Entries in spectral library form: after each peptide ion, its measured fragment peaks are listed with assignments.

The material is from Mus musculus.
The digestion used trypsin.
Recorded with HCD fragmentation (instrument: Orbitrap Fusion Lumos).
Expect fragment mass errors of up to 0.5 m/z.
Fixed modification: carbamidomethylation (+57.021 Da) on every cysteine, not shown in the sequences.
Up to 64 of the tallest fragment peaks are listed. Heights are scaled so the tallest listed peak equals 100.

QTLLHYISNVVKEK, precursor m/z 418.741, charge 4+
129.1;73 (y1-H2O+)
130.2;28
136.2;60 (imm. Y)
140.1;46
185.1;28
187.2;28
240.2;28
249.2;37
251.2;37
258.2;38
276.2;49 (y2+)
288.4;32
301.2;27
306.9;23
357.3;21
369.7;32
375.2;20
386.2;27 (y3-H2O+)
401.2;41
404.2;74 (y3+)
406.4;50 (y10+++)
414.4;92 (prec-H2O++++)
444.1;40 (y11+++)
461.0;33
503.3;100 (y4+)
504.4;37 (y4+ isotope)
506.3;40
518.0;38
527.0;62
576.3;38 (b10-H2O++ or b5-NH3+)
600.4;11
602.4;21 (y5+)
609.1;34 (y10++)
615.3;10
619.4;13
634.3;16
716.4;14 (y6+)
728.3;10
738.4;8 (b6-H2O+)
739.3;19 (b6-NH3+)
740.3;10 (b6-NH3+ isotope)
786.4;9 (y7-NH3+)
803.4;33 (y7+)
804.4;18 (y7+ isotope)
805.4;4
827.3;5
852.5;10 (b7-NH3+)
853.4;5 (b7-NH3+ isotope)
916.6;8 (y8+)
921.5;8
922.5;5
939.5;5 (b8-NH3+)
940.4;5
942.4;4
1035.5;3
1052.5;3 (b9-H2O+)
1053.5;13 (b9-NH3+)
1054.6;6 (b9-NH3+ isotope)
1062.5;4 (y9-NH3+)
1079.6;6 (y9+)
1152.7;2
1153.7;2
Conf.: near certain, 99%

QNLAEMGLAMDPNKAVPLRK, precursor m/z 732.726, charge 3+
129.1;31 (y1-H2O+)
136.1;34
159.1;33
173.1;25
187.1;33
199.2;20
200.2;24
201.1;32
227.2;25
243.1;20 (b2+)
270.1;24
286.1;33
303.2;21 (y2+)
339.2;22 (b3-NH3+)
341.3;12
348.2;17
369.2;13
387.2;30
410.2;13 (b4-NH3+)
420.4;10
473.6;11
484.5;12
487.4;11
495.0;10
511.9;24 (y9++)
513.2;20 (y4+)
540.3;26
576.4;13
590.7;27
599.7;20
659.4;16
667.4;17
670.5;17 (y12++)
672.5;16
685.9;19
693.2;14 (b13++)
726.6;37
727.3;90
749.4;26
755.6;29 (y14++)
820.9;29 (y15++)
821.7;35
857.3;22 (b8+)
875.2;20
876.5;28
885.7;38 (y16++)
921.2;29 (y17++)
933.5;24
948.1;35
978.3;23
983.7;100
984.8;28
1003.4;20
1004.4;37
1043.3;24
1079.5;57
1080.5;29
1097.6;18
1132.4;10
1133.4;13
1173.6;12
1174.5;11
1180.6;22
1196.7;10
Conf.: near certain, 99%